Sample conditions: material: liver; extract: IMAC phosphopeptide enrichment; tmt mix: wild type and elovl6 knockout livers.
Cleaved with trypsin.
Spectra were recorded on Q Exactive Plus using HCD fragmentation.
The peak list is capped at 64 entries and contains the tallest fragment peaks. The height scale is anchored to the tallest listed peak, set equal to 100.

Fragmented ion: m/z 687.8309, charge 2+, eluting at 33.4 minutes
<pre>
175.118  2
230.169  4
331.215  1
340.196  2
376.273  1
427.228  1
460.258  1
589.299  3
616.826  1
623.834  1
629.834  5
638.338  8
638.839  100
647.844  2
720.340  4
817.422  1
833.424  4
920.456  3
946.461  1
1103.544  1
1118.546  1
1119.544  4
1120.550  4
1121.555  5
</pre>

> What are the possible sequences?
{"[TMT6plex]-TEEMISLS[Phospho]R": "95%", "[TMT6plex]-TEEMIS[Phospho]LSR": "5%"}
These differ only in where the modification sits.

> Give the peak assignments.
ion	m/z
prec-H3PO4^2	638.84
b4	720.34
b5	833.42
whole tag	230.17
b3	589.30
b6	920.46
y1	175.12
b2	460.26
y8-H3PO4	946.46
b1	331.22
y7-H3PO4	817.42

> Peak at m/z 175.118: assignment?
The peak at m/z 175.118 is y1: the last residue (R), charge 1+.

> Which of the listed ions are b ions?
b1, b2, b3, b4, b5 and b6.

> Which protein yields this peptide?
Nectin cell adhesion molecule 4b (nectin4b, A0A0R4ICR1), residues 372 to 380.

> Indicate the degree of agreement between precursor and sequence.
The expected m/z is 687.8305, making the error +0.6 ppm.